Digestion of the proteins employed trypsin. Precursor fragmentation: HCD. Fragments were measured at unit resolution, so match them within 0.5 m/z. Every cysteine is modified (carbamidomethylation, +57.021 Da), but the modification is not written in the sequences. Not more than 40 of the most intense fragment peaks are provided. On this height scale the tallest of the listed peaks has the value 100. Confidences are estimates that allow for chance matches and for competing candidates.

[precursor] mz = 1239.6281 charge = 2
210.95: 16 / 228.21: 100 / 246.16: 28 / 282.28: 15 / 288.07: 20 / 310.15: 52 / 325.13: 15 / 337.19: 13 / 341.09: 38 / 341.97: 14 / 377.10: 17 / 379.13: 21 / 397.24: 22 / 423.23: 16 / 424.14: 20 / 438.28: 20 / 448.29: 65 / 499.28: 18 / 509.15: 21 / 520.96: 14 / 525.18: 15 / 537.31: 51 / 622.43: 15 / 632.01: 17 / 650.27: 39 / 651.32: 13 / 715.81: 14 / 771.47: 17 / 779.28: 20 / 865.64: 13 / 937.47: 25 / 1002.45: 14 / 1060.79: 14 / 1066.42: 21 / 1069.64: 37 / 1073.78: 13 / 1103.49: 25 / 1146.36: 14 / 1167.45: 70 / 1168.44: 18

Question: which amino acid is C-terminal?
It is arginine (R).

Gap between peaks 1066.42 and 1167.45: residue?
The gap equals 101.03 and corresponds to threonine (T), which has a residue mass of 101.05.

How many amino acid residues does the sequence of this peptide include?
24 amino acid residues.

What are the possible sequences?
  LNIPVISAGMDTVTESAM[+15.9949]AIAMAR	secure

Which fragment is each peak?
| m/z | ion |
|---|---|
| 228.21 | b2 |
| 1167.45 | y11 |
| 448.29 | y4 |
| 537.31 | b5 |
| 650.27 | b6 |
| 341.09 | b3 |
| 1069.64 | y21++ |
| 246.16 | y2 |
| 937.47 | y9 |
| 509.15 | a5 |
| 1066.42 | y10 |
| 779.28 | y7 |
| 438.28 | b4 |
| 1168.44 | y11 isotope |
| 377.10 | y3 |
| 210.95 | b2-NH3 |
| 622.43 | a6 |
| 651.32 | b6 isotope |
| 865.64 | b9 |